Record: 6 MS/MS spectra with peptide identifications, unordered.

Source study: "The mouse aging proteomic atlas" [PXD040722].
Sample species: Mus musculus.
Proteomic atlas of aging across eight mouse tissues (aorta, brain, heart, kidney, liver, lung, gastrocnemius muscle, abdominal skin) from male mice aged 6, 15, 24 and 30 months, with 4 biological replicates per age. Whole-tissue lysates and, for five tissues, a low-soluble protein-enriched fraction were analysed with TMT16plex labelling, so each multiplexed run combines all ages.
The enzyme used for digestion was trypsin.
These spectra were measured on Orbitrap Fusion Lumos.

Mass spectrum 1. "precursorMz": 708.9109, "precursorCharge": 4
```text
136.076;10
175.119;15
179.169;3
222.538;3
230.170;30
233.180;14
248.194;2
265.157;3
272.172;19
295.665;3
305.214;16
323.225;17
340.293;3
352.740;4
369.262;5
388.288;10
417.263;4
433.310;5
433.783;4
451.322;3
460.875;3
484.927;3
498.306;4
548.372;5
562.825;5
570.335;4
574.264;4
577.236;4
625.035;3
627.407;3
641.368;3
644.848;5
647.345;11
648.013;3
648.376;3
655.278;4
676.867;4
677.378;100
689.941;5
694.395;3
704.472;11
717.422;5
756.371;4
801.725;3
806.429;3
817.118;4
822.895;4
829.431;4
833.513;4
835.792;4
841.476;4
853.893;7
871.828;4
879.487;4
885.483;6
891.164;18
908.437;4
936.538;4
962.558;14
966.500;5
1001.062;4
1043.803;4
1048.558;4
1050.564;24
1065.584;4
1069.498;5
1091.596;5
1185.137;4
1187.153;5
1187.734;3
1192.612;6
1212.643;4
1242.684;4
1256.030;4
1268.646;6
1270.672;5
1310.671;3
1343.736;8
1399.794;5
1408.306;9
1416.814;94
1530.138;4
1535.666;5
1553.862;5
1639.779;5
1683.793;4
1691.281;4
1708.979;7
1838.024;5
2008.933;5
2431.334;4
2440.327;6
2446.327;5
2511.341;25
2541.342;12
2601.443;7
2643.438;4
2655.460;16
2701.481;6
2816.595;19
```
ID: (+304.21)-K(+304.21)EEEGQK(+304.21)EEEK(+304.21)PR (confidence 0.90)
Calculated mass: 2831.6135 Da | Residues whose order the peaks leave open: G5-K7
Peak identities: {"175.119": "y1", "272.172": "y2", "704.472": "y3", "352.740": "y3^2+", "833.513": "y4", "417.263": "y4^2+", "962.558": "y5", "1091.596": "y6", "1708.979": "y9", "570.335": "y9^3+", "1838.024": "y10", "1048.558": "y12^2+", "369.262": "b1^2+", "433.783": "b2^2+", "498.306": "b3^2+", "562.825": "b4^2+", "1416.814": "prec^2+", "305.214": "intact tag"}

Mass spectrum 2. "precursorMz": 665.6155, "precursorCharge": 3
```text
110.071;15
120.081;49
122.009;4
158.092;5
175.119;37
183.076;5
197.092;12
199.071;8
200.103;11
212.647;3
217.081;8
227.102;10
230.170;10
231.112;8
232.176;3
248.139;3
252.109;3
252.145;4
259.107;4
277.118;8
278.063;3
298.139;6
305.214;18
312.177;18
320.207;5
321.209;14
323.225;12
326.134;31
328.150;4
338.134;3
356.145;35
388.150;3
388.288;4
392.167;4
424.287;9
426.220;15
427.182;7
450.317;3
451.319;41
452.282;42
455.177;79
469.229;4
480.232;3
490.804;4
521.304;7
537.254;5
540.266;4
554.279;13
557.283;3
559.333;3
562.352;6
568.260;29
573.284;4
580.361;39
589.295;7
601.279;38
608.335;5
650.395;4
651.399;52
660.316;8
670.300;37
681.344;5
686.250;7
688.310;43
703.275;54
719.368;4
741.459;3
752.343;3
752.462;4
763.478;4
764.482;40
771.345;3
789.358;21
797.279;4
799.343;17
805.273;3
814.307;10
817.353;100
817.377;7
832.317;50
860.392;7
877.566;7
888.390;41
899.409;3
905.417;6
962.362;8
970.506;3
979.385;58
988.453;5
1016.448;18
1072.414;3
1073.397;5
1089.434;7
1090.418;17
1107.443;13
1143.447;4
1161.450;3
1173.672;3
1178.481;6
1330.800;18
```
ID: [+304.2071]-FC[+45.9877]SEAQFEC[+45.9877]QNHR (confidence 0.90)
Peak identities: {"175.119": "y1", "312.177": "y2", "426.220": "y3", "554.279": "y4", "703.275": "y5", "832.317": "y6", "979.385": "y7", "1107.443": "y8", "1178.481": "y9", "452.282": "b1", "601.279": "b2", "688.310": "b3", "817.353": "b4", "888.390": "b5", "1016.448": "b6", "158.092": "y1-NH3", "537.254": "y4-NH3", "686.250": "y5-NH3", "814.307": "y6-H2O", "962.362": "y7-NH3", "1089.434": "y8-H2O", "1090.418": "y8-NH3", "1161.450": "y9-NH3", "670.300": "b3-H2O", "799.343": "b4-H2O", "424.287": "a1", "573.284": "a2", "660.316": "a3", "789.358": "a4", "860.392": "a5", "988.453": "a6", "199.071": "internal SE-H2O", "200.103": "internal AQ", "217.081": "internal SE", "252.109": "internal NH", "259.107": "internal FE-H2O", "277.118": "internal FE", "278.063": "internal C[+45.9877]Q", "110.071": "imm(H)", "120.081": "imm(F)", "305.214": "intact tag"}

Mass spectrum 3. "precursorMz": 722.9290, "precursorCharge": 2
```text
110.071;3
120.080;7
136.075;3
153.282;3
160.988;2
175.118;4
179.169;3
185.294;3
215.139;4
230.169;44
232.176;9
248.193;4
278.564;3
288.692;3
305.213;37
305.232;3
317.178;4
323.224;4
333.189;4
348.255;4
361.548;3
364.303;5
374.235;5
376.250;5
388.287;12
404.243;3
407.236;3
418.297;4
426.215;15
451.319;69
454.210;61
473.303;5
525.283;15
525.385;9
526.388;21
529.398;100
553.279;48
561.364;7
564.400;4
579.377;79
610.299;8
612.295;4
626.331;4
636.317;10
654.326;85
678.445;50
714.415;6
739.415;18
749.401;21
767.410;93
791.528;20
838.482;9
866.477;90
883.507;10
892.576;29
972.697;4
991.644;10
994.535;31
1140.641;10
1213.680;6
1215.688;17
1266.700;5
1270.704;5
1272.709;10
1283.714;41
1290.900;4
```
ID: [+304.2071]-C[+45.9877]VTLVQK[+304.2071] (confidence 0.90)
Peak identities: {"451.319": "y1", "579.377": "y2", "678.445": "y3", "791.528": "y4", "892.576": "y5", "991.644": "y6", "454.210": "b1", "553.279": "b2", "654.326": "b3", "767.410": "b4", "866.477": "b5", "994.535": "b6", "561.364": "y2-H2O", "636.317": "b3-H2O", "749.401": "b4-H2O", "426.215": "a1", "525.283": "a2", "626.331": "a3", "739.415": "a4", "838.482": "a5", "714.415": "prec-NH3^2+", "215.139": "internal TL", "305.213": "intact tag"}

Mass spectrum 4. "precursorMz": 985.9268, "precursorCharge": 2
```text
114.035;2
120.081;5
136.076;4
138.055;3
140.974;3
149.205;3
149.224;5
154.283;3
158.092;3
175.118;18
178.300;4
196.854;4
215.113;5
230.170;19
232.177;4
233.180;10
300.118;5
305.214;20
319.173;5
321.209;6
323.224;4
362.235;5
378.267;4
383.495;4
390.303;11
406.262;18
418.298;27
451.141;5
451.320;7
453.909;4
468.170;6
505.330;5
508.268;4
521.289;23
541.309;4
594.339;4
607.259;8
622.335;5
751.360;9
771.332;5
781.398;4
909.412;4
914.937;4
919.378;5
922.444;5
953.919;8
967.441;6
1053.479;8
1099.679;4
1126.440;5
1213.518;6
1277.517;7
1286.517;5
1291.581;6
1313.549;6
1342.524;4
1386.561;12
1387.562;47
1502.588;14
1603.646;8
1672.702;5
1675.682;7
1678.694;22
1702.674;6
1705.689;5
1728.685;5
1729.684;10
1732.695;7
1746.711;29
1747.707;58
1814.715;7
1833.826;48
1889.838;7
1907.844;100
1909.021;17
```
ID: [+304.2071]-TDTC[+45.9877]M[+15.9949]STNGLLC[+45.9877]SGR (confidence 0.90)
Peak identities: {"175.118": "y1", "319.173": "y3", "468.170": "y4", "751.360": "y7", "1053.479": "y10", "406.262": "b1", "521.289": "b2", "622.335": "b3", "771.332": "b4", "1277.517": "b9", "158.092": "y1-NH3", "215.113": "y2-NH3", "451.141": "y4-NH3", "1386.561": "y13-CH4SO", "1213.518": "b9-CH4SO", "378.267": "a1", "594.339": "a3", "953.919": "prec-CH4SO^2+", "305.214": "intact tag"}

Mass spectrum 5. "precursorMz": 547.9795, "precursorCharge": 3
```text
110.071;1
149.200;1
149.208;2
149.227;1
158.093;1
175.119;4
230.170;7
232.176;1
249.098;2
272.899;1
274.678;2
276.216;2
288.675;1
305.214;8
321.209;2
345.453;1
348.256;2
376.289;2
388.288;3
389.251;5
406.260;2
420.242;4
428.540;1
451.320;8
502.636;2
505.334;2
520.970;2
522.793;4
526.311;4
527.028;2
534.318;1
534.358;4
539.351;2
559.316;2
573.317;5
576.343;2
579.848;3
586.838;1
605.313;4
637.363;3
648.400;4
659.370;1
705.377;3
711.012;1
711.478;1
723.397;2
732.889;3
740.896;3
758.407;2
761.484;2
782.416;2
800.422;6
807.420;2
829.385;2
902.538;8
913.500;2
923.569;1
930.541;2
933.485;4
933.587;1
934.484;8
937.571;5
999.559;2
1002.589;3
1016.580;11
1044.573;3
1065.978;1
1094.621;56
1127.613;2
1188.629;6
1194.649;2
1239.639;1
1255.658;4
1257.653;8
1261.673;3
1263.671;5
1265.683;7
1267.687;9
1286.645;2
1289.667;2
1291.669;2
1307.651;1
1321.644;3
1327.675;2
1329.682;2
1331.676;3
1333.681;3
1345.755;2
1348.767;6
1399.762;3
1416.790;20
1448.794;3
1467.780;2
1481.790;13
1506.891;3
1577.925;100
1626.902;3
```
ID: (+304.21)-DRPSGINM(+15.99)K(+304.21) (confidence 0.90)
Calculated mass: 1640.9165 Da | Residues whose order the peaks leave open: P3-I6
Peak identities: {"451.320": "y1", "420.242": "b1", "576.343": "b2", "288.675": "b2^2+", "930.541": "b6", "1044.573": "b7", "522.793": "b7^2+", "534.358": "y2-CH4SO", "648.400": "y3-CH4SO", "761.484": "y4-CH4SO", "1002.589": "y7-CH4SO", "559.316": "b2-NH3", "800.422": "b5-NH3", "913.500": "b6-NH3", "1127.613": "b8-CH4SO", "902.538": "a6", "1016.580": "a7", "305.214": "intact tag"}

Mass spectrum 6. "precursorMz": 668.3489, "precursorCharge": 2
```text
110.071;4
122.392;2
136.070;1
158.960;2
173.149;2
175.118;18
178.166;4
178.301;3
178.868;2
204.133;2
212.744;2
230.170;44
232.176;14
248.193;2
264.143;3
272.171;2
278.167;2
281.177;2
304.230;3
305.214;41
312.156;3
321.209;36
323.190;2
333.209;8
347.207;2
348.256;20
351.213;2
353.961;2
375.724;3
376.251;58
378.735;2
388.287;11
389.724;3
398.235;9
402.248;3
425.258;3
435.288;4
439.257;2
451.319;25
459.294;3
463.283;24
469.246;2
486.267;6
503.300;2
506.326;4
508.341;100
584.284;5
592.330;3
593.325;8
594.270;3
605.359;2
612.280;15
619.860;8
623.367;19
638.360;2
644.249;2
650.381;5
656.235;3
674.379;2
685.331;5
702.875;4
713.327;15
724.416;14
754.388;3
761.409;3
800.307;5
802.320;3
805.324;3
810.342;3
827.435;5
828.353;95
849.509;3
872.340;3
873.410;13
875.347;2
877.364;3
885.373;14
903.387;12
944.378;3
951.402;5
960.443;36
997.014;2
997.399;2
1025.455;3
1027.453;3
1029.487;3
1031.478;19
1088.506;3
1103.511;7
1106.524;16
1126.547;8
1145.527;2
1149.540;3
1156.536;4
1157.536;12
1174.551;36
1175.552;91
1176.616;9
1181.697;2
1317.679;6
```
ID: [+304.2071]-ASC[+45.9877]TDGK[+304.2071] (confidence 0.90)
Peak identities: {"451.319": "y1", "508.341": "y2", "623.367": "y3", "724.416": "y4", "873.410": "y5", "960.443": "y6", "376.251": "b1", "463.283": "b2", "612.280": "b3", "713.327": "b4", "828.353": "b5", "885.373": "b6", "605.359": "y3-H2O", "594.270": "b3-H2O", "810.342": "b5-H2O", "348.256": "a1", "435.288": "a2", "584.284": "a3", "685.331": "a4", "305.214": "intact tag"}